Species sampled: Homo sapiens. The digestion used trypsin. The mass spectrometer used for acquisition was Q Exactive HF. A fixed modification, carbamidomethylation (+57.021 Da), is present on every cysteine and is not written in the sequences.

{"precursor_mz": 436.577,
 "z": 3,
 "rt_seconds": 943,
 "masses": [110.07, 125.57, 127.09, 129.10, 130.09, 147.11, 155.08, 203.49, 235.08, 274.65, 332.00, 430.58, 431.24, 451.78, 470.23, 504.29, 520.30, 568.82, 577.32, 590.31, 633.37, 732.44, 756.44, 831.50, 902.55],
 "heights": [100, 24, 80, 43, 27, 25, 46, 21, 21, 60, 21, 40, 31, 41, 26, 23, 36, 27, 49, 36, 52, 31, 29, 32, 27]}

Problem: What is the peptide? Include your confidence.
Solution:
#1 GPNHAVVSRKDK 99%

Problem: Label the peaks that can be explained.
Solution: H immonium 110.07; a(2) 127.09; y(1)-H2O 129.10; y(1)-NH3 130.09; y(1) 147.11; b(2) 155.08; precursor-H2O^3 430.58; y(8)^2 451.78; y(9)^2 520.30; y(10)-NH3^2 568.82; y(10)^2 577.32; y(5) 633.37; y(6) 732.44; y(7) 831.50; y(8) 902.55

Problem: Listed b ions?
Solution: b2.